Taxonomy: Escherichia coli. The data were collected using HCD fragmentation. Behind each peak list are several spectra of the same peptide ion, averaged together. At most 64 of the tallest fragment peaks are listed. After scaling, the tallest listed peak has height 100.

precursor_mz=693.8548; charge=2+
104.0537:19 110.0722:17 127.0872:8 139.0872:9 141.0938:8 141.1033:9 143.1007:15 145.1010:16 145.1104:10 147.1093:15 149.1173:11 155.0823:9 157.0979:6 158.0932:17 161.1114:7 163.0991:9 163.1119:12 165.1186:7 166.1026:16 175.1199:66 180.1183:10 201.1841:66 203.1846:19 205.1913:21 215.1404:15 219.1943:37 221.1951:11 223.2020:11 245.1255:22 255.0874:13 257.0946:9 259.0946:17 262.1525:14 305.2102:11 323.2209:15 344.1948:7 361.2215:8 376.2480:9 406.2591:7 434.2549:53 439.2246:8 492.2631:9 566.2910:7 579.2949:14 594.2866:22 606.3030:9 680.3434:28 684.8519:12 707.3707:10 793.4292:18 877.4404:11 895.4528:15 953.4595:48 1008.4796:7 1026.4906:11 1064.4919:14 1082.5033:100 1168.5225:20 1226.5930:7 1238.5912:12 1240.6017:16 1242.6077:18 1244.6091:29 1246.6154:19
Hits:
1. [iTRAQ8plex]-EC[Carbamidomethyl]ITSMVSR - 0.99
Mods: an iTRAQ 8-plex tag on the N-terminus and carbamidomethylation on C2
Formula: C49[13C]7H99N16[15N]O19S2
Calculated mass: 1385.6950 Da
Source protein: Protein-export protein SecB (secB, P0AG86)
Residues: 112-120
Protein's organism: Escherichia coli
Assignments:
175.1199,y1
262.1525,y2
361.2215,y3
492.2631,y4
579.2949,y5
680.3434,y6
793.4292,y7
953.4595,y8
434.2549,b1
594.2866,b2
707.3707,b3
895.4528,b5
1026.4906,b6
158.0932,y1-NH3
245.1255,y2-NH3
344.1948,y3-NH3
877.4404,b5-H2O
1008.4796,b6-H2O
406.2591,a1
566.2910,a2
684.8519,p-H2O^2
104.0537,M immonium
305.2102,intact tag